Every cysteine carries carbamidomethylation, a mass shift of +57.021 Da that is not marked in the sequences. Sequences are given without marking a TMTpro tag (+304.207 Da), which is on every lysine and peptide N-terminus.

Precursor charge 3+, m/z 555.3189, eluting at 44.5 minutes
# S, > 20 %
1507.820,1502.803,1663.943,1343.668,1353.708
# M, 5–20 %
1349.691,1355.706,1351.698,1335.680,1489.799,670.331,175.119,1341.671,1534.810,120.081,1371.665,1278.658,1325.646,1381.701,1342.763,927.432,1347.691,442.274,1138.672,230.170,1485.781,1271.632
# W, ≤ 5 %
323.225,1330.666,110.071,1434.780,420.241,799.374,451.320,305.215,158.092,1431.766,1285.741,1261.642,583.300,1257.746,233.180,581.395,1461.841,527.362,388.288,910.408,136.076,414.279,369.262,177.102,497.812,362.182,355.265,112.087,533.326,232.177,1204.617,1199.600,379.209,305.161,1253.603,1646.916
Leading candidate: KQESGFGFR (90%)
PTMs: only the fixed ones
Molecular formula: C63[13C]14H120N16[15N]4O20
Calculated monoisotopic mass: 1662.9339 Da
Explained intensity: 22%
Cleavages seen: 8 of 8
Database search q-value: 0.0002
Precursor neutral mass: 1662.935 Da
Peak assignments:
y1 +R	175.12
y3 +GF	379.21
y5 +GF	583.30
y6 +S	670.33
y7 +E	799.37
y8 +Q	927.43
b1(2+) +K	369.26
b3(2+) +QE	497.81
b5 +SG	1138.67
b6 +F	1285.74
b7 +G	1342.76
y1-NH3	158.09
y2-NH3	305.16
y3-NH3	362.18
y8-NH3	910.41
a6	1257.75
precursor	1663.94
imm. R-NH3	112.09
imm. F	120.08
tag ion	305.22

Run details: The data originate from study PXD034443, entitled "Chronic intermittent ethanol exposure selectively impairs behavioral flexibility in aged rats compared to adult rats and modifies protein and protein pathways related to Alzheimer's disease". Sample from Rattus norvegicus. The digesting enzyme was trypsin. Data were collected on Q Exactive HF.